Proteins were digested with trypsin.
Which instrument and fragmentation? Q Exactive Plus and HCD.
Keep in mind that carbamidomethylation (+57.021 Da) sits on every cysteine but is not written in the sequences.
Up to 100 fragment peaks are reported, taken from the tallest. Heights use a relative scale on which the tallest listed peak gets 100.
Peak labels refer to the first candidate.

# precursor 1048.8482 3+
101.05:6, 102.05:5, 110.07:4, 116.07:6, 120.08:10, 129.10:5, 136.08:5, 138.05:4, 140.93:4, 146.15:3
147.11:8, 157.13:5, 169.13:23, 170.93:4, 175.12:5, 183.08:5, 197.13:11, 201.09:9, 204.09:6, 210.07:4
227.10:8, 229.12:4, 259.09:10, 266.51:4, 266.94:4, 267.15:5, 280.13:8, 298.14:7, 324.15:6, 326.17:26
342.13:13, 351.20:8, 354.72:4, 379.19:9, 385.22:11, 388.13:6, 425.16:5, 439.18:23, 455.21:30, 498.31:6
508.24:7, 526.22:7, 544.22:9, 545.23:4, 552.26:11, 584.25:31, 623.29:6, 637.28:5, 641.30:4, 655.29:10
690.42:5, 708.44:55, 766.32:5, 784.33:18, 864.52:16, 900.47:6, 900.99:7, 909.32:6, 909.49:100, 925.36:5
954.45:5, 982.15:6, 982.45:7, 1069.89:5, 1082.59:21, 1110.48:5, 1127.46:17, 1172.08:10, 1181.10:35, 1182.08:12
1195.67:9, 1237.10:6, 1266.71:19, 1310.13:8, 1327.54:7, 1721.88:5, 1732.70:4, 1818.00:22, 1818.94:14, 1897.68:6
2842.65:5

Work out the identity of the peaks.
147.11 (y1 +K), 385.22 (y3 +HT), 498.31 (y4 +L), 708.44 (y6 +PL), 354.72 (y6^2+), 864.52 (y8 +GV), 1082.59 (y9 +W(+31.99)), 1195.67 (y10 +L), 1266.71 (y11 +A), 690.42 (y12^2+ +I), 1818.00 (y16), 909.49 (y16^2+), 1181.10 (y21^2+), 1310.13 (y23^2+ +EE), 982.15 (y26^3+ +PVE), 201.09 (b2 +EA), 298.14 (b3 +P), 655.29 (b6 +VEE), 784.33 (b7 +E), 1327.54 (b12), 129.10 (y1-H2O), 116.07 (y2-NH3^2+), 900.47 (y16-H2O^2+), 900.99 (y16-NH3^2+), 1172.08 (y21-H2O^2+), 1237.10 (y22-NH3^2+), 183.08 (b2-H2O), 280.13 (b3-H2O), 379.19 (b4-H2O), 508.24 (b5-H2O), 637.28 (b6-H2O), 766.32 (b7-H2O), 102.05 (a1), 169.13 (internal-PV-CO), 197.13 (internal-PV), 227.10 (internal-EP), 229.12 (internal-VE), 259.09 (internal-EE), 324.15 (internal-PPE), 326.17 (internal-PVE), 342.13 (internal-PED), 388.13 (internal-EEE), 439.18 (internal-PPED), 455.21 (internal-PVEE), 552.26 (internal-PPEDI), 584.25 (internal-PVEEE), 110.07 (Imm-H)

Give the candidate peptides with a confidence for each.
EAPVEEEPEDTTPPEDIALW(+31.99)GVPLLHTK, probability 90%